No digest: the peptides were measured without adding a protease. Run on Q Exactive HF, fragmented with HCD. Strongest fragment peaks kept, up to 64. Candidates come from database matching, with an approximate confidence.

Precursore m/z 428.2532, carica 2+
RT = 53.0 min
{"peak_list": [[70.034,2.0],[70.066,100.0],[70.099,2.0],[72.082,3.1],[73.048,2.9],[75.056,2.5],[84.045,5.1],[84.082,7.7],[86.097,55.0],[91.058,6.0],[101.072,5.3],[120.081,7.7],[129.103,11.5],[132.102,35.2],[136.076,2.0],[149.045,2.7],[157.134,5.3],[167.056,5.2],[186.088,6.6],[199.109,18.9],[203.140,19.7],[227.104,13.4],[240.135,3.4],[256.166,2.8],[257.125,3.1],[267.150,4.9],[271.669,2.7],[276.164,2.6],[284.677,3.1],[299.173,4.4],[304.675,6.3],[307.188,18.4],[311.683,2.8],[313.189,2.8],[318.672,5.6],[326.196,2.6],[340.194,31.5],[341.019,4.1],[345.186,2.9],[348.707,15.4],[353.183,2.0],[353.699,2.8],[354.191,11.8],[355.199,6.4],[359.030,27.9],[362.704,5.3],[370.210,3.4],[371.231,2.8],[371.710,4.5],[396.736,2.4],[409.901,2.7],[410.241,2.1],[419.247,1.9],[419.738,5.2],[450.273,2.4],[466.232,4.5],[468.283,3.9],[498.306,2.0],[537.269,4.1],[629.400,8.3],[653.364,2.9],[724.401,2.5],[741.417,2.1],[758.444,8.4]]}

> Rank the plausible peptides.
PEKLGQAL
ID confidence: firm

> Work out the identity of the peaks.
{"132.102": "y1", "203.140": "y2", "629.400": "y6", "758.444": "y7", "227.104": "b2", "355.199": "b3", "468.283": "b4", "653.364": "b6", "724.401": "b7", "362.704": "b7++", "313.189": "y3-H2O", "370.210": "y4-H2O", "741.417": "y7-NH3", "450.273": "b4-H2O", "318.672": "b6-NH3++", "353.699": "b7-H2O++", "354.191": "b7-NH3++", "199.109": "a2", "419.247": "p-H2O++", "419.738": "p-NH3++", "186.088": "int(GQ)", "257.125": "int(GQA)", "299.173": "int(LGQ)", "371.231": "int(EKL)", "70.066": "P immonium", "84.045": "E-H2O immonium", "84.082": "K-NH3 immonium", "86.097": "L/I immonium", "101.072": "Q immonium"}